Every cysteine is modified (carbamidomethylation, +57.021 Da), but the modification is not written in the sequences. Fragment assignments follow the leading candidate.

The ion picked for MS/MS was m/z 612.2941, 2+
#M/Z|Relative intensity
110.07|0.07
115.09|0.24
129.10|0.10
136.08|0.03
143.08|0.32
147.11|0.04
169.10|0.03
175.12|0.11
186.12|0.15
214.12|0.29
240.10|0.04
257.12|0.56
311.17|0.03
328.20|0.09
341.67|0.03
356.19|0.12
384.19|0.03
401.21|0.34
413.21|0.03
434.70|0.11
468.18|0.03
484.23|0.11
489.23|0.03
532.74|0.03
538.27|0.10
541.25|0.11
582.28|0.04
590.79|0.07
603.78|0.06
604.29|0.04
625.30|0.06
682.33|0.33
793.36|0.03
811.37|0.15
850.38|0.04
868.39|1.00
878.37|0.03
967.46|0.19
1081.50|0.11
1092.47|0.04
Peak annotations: 175.12 y1 +R, 401.21 y3 +PE, 538.27 y4 +H, 625.30 y5 +S, 682.33 y6 +G, 341.67 y6^2, 811.37 y7 +E, 868.39 y8 +G, 434.70 y8^2, 967.46 y9 +V, 484.23 y9^2, 1081.50 y10 +N, 541.25 y10^2, 143.08 b1 +[+43.0058]-V, 257.12 b2 +N, 356.19 b3 +V, 413.21 b4 +G, 384.19 y3-NH3, 793.36 y7-H2O, 850.38 y8-H2O, 532.74 y10-NH3^2, 240.10 b2-NH3, 115.09 a1, 328.20 a3, 603.78 p-NH3^2, 186.12 internal NV-CO, 214.12 internal NV, 110.07 immonium H
Best match: [+43.0058]-VNVGEGSHPER, probability 0.99
PTMs: carbamylation on the N-terminus
Elemental formula: C49H78N18O19
Monoisotopic mass: 1222.5691 Da
Precursor error: +3.7 ppm
Intensity explained: 91%
Backbone bonds with an ion: 9 of 10
Source protein: Filamin-C (FLNC, Q14315)
Taxon: Homo sapiens
Residues whose order the peaks leave open: P9-E10

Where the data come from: The material is from Homo sapiens. Recorded for this sample: material: cell line; strain: KURAMOCHI. enzyme=trypsin. The method of fragmentation was HCD.